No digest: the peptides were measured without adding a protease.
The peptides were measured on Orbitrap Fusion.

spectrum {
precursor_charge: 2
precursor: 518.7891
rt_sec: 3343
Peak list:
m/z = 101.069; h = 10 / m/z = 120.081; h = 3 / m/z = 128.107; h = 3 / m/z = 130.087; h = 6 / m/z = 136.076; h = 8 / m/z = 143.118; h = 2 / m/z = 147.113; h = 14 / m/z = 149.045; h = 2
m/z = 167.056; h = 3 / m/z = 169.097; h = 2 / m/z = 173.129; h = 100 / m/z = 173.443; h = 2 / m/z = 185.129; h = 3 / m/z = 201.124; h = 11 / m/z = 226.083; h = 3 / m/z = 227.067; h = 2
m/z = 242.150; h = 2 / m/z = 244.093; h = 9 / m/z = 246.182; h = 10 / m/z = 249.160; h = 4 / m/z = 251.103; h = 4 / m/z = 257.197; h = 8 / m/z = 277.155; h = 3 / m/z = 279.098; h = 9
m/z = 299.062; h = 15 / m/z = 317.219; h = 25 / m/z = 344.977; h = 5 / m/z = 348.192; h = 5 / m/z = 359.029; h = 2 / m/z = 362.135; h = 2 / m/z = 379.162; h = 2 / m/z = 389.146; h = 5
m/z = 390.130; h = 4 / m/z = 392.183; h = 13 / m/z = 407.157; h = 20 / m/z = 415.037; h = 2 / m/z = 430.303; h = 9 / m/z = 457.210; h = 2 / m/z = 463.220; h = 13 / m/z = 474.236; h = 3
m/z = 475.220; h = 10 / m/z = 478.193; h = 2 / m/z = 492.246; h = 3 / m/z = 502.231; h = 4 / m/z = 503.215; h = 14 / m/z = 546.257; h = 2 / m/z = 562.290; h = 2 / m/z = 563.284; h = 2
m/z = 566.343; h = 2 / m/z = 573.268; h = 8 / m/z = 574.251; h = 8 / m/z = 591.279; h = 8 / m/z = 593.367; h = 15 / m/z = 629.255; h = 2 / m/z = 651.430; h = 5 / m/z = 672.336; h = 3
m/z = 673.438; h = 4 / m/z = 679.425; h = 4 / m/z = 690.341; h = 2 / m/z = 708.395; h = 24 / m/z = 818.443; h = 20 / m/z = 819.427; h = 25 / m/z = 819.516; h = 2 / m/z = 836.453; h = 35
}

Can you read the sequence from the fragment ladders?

For precursor m/z 518.7891 and charge 2+: neutral mass 1035.564 Da.

For the y series, read from the C-terminus and start from water plus a proton (19.018):
y1 147.113: +128.095 = K
y2 246.182: +99.069 = V
y3 317.219: +71.037 = A
y4 430.303: +113.084 = L/I
y5 593.367: +163.064 = Y
y6 708.395: +115.028 = D
y7 836.453: +128.058 = Q
The whole peptide (MH+) lies 200.12 above the last y ion, matching possibly L/I + S, or T + V

These steps get as far as {200.12}QDYLAVK, leaving the gaps open. L = Leu or Ile.

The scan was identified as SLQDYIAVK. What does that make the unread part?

Gap 200.12 -> SL (200.116)
Its calculated mass is 1035.560 Da, and the precursor gives 1035.564.

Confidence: 99%
Peaks accounted for: 130.087 = y1-NH3, 136.076 = immonium Y, 147.113 = y1, 173.129 = a2, 185.129 = internal-IA, 201.124 = b2, 242.150 = internal-LQ, 244.093 = internal-QD, 246.182 = y2, 249.160 = internal-YI-CO, 251.103 = internal-DY-CO, 277.155 = internal-YI, 279.098 = internal-DY, 317.219 = y3, 348.192 = internal-YIA, 392.183 = internal-DYI, 407.157 = internal-QDY, 430.303 = y4, 463.220 = internal-DYIA, 593.367 = y5, 708.395 = y6, 818.443 = y7-H2O, 819.427 = y7-NH3, 836.453 = y7